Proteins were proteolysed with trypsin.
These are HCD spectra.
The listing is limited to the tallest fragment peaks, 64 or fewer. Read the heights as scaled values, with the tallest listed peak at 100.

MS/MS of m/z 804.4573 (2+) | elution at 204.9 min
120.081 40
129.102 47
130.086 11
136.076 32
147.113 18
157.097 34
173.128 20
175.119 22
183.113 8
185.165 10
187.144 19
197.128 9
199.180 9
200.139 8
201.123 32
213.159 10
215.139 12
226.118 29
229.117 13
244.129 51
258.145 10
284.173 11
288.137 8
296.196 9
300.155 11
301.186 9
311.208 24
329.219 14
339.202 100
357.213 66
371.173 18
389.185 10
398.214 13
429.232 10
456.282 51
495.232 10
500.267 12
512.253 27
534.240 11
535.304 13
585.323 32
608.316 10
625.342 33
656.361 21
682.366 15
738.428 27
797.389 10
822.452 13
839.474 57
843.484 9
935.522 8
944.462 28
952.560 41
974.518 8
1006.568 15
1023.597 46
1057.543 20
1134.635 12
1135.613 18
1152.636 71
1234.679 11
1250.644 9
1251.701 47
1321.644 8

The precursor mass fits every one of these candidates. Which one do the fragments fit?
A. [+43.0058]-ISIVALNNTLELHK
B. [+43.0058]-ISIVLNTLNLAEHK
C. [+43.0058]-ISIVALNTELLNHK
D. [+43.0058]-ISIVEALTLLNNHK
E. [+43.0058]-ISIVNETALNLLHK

D, i.e. [+43.0058]-ISIVEALTLLNNHK. b and y ions with a match: 8 for A, 8 for B, 9 for C, 17 for D and 8 for E.

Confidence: 99%
Peak identities: 147.113 -> y(1)+ +K | 284.173 -> y(2)+ +H | 398.214 -> y(3)+ +N | 512.253 -> y(4)+ +N | 625.342 -> y(5)+ +L | 738.428 -> y(6)+ +L | 839.474 -> y(7)+ +T | 952.560 -> y(8)+ +L | 1023.597 -> y(9)+ +A | 1152.636 -> y(10)+ +E | 1251.701 -> y(11)+ +V | 157.097 -> b(1)+ +[+43.0058]-I | 244.129 -> b(2)+ +S | 357.213 -> b(3)+ +I | 456.282 -> b(4)+ +V | 585.323 -> b(5)+ +E | 656.361 -> b(6)+ +A | 130.086 -> y(1)-NH3+ | 495.232 -> y(4)-NH3+ | 608.316 -> y(5)-NH3+ | 822.452 -> y(7)-NH3+ | 935.522 -> y(8)-NH3+ | 1006.568 -> y(9)-NH3+ | 1134.635 -> y(10)-H2O+ | 1135.613 -> y(10)-NH3+ | 1234.679 -> y(11)-NH3+ | 226.118 -> b(2)-H2O+ | 339.202 -> b(3)-H2O+ | 129.102 -> a(1)+ | 329.219 -> a(3)+ | 173.128 -> int. SI-CO | 183.113 -> int. SI-H2O | 185.165 -> int. IV-CO | 187.144 -> int. LT-CO | 197.128 -> int. LT-H2O | 201.123 -> int. SI | 213.159 -> int. IV | 215.139 -> int. LT | 229.117 -> int. VE | 300.155 -> int. VEA | 429.232 -> int. SIVE